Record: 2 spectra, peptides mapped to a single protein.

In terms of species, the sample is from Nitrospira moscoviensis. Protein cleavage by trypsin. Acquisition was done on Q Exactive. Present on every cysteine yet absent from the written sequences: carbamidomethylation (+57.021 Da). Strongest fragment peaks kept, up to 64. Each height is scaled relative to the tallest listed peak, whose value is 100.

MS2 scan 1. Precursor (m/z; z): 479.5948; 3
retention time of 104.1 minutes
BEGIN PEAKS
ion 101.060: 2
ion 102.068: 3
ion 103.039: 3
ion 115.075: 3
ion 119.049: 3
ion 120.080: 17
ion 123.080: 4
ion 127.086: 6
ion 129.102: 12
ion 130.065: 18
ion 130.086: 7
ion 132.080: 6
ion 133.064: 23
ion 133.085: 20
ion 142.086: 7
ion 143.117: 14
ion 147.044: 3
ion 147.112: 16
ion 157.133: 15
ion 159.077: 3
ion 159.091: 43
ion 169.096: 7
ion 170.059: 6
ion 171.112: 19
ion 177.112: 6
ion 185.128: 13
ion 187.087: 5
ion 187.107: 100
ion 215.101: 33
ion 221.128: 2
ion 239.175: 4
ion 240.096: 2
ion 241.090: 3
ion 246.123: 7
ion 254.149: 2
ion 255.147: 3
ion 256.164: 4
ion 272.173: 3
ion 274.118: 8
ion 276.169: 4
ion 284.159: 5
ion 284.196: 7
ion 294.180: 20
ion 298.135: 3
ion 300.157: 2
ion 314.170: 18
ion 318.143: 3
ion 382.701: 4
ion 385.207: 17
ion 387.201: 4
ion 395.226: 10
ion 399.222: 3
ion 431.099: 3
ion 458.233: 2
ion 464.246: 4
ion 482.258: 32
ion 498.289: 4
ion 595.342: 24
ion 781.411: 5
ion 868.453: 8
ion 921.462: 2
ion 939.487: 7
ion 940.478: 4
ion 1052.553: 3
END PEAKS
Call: DVVALASWLSTFK
Reliability: almost certain, 99%
Other possibilities: none close
Ions assigned:
- 120.080: imm. F
- 129.102: y1-H2O
- 130.086: y1-NH3
- 143.117: internal VA-CO
- 147.112: y1
- 157.133: internal AL-CO
- 159.077: internal AS
- 159.091: imm. W
- 171.112: internal VA
- 185.128: internal AL
- 187.107: a2
- 215.101: b2
- 246.123: internal SW-CO
- 256.164: internal ALA
- 274.118: internal SW
- 276.169: y2-H2O
- 284.196: internal VAL
- 294.180: y2
- 314.170: b3
- 382.701: y6-NH3++
- 385.207: b4
- 387.201: internal SWL
- 395.226: y3
- 464.246: y4-H2O
- 482.258: y4
- 498.289: b5
- 595.342: y5
- 868.453: y7
- 939.487: y8

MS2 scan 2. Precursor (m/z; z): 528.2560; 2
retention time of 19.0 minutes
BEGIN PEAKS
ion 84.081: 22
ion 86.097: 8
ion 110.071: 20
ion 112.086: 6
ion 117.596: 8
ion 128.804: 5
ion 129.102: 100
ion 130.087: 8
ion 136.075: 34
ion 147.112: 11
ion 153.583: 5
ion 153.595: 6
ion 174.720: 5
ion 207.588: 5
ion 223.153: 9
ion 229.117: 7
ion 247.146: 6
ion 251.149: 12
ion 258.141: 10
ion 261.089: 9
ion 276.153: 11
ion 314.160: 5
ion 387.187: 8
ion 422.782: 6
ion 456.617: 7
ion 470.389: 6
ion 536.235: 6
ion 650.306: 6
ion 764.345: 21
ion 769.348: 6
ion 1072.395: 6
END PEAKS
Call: YKDLMEEK
Reliability: almost certain, 99%
Other possibilities: none close
Ions assigned:
- 84.081: imm. K-NH3
- 86.097: imm. L/I
- 129.102: y1-H2O
- 130.087: y1-NH3
- 136.075: imm. Y
- 147.112: y1
- 258.141: y2-H2O
- 276.153: y2
- 387.187: y3-H2O
- 536.235: y4
- 764.345: y6

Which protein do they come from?
Putative Monoheme cytochrome c (NITMOv2_0733, A0A0K2G8I5).

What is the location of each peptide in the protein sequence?
YKDLMEEK (235-242), DVVALASWLSTFK (243-255).

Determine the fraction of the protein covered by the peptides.
21 of 268 residues (8%).